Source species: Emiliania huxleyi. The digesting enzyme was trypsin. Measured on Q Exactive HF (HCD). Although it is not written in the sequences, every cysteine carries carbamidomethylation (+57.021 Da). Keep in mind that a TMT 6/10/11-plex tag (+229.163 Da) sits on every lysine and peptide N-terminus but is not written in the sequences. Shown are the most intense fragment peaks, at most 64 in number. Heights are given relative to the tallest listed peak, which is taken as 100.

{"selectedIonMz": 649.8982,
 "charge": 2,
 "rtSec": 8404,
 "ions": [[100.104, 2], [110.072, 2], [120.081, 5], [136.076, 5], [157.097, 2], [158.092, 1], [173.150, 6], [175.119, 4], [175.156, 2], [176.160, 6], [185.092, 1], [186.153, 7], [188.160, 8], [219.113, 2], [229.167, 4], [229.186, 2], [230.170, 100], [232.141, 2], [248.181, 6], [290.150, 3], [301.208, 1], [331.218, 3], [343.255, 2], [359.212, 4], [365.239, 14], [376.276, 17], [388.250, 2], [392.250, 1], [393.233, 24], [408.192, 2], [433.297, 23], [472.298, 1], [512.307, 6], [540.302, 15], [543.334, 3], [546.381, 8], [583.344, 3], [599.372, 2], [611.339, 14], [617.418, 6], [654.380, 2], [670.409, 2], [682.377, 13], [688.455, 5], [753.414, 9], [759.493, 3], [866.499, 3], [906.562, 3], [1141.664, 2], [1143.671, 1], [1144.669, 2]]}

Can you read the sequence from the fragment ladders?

Precursor m/z 649.8982 at 2+ works out to 1297.782 Da neutral mass.

Take water plus a proton (19.018) as the start and read the y series from the C-terminus:
y1 376.276: +357.258 = K(+229.16)
y2 433.297: +57.021 = G
y3 546.381: +113.084 = L/I
y4 617.418: +71.037 = A
y5 688.455: +71.037 = A
y6 759.493: +71.038 = A
y7 906.562: +147.069 = F
The last y ion falls 392.23 short of MH+, which corresponds to Y with the terminal +229.16

b series, reading in from the N-terminus, initial value a proton (1.007):
b1 393.233: +392.226 = Y with the terminal +229.16
b2 540.302: +147.069 = F
b3 611.339: +71.037 = A
b4 682.377: +71.038 = A
b5 753.414: +71.037 = A
b6 866.499: +113.085 = L/I
Interval from the last b ion to the full peptide (MH+ less H2O): 414.28 = a mass that would fit G + K(+229.16)

Calculated mass 1297.780 Da; matched peptide YFAAAIGK. Telling L from I takes more than these masses.

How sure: 99%
Fragment matches: 120.08 imm(F), 136.08 imm(Y), 219.11 internal FA, 230.17 whole tag, 290.15 internal FAA, 365.24 a1, 376.28 y1, 393.23 b1, 433.30 y2, 512.31 a2, 540.30 b2, 546.38 y3, 583.34 a3, 611.34 b3, 617.42 y4, 654.38 a4, 682.38 b4, 688.46 y5, 753.41 b5, 759.49 y6, 866.50 b6, 906.56 y7